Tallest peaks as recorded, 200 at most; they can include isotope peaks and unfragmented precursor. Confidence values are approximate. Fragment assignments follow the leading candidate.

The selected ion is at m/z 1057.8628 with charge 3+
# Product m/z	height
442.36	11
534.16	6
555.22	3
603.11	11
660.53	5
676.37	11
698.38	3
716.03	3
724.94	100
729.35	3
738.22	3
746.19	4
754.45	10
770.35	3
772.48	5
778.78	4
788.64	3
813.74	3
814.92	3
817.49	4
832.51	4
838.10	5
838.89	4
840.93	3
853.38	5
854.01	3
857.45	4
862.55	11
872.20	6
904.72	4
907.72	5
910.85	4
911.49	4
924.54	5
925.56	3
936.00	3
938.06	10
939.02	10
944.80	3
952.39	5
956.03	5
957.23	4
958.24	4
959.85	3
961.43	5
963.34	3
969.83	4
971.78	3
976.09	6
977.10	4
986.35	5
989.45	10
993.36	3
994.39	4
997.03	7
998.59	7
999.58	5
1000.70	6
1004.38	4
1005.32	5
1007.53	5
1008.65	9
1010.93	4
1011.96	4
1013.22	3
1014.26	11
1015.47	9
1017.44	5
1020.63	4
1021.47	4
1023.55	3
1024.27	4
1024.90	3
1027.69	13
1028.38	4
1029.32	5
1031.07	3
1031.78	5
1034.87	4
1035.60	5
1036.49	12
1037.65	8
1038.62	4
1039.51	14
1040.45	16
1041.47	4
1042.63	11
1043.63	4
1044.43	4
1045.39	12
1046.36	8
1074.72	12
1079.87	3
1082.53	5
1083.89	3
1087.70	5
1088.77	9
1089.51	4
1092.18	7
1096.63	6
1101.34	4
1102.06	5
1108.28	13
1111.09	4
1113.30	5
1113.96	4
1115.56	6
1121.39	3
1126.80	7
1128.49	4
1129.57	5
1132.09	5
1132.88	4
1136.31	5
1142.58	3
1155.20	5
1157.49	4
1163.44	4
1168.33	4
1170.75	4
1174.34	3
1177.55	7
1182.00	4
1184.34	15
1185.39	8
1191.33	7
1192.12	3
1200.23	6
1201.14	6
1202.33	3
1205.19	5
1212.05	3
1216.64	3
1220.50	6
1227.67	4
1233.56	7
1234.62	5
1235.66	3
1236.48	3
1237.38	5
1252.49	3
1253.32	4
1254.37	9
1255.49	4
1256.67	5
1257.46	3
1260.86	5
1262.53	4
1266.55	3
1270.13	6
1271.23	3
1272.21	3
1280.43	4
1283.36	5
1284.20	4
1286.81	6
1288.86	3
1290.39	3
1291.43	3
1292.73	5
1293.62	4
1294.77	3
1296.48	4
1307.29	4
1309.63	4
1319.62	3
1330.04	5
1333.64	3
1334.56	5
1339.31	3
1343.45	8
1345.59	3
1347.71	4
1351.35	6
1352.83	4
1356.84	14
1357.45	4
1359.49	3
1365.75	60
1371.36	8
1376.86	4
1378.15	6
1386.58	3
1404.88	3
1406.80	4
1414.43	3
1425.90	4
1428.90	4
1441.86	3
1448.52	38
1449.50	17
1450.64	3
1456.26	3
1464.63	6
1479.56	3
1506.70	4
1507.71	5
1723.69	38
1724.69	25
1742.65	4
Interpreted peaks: 442.36 (y4), 1157.49 (y9), 1254.37 (y10), 676.37 (y11++), 1448.52 (y12), 724.94 (y12++), 1371.36 (y22++), 1184.34 (b9), 1507.71 (b12), 754.45 (b12++), 1723.69 (b14), 862.55 (b14++), 1365.75 (b22++), 1185.39 (b9 isotope), 1255.49 (y10 isotope), 1449.50 (y12 isotope), 1724.69 (b14 isotope)
Candidate peptides:
1. NMLAWRPWEPLLSEPPPNQWTWPPTK - 0.90
PTMs: none | Chemical formula: C151H215N37O37S | Calculated mass: 3170.5800 Da | Precursor mass error: -4.2 ppm | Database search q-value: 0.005 | From protein: NADH dehydrogenase [ubiquinone] 1 alpha subcomplex subunit 5 (BEMITA_LOCUS3061, A0A9P0EXS6) | Residues: 95-120 | Stretches of unproven order: N1-A4, W5-E9, P10-L12, S13-E14, N18-W22, P23-K26

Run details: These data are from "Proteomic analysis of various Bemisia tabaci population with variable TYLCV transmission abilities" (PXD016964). Taxonomy: Bemisia tabaci. Recorded for this sample: material: whole adult insects; medium: cotton seedlings. The digest was prepared with trypsin. Measurements were performed with LTQ Orbitrap Velos as the instrument. Fragments were measured at unit resolution, so match them within 0.5 m/z.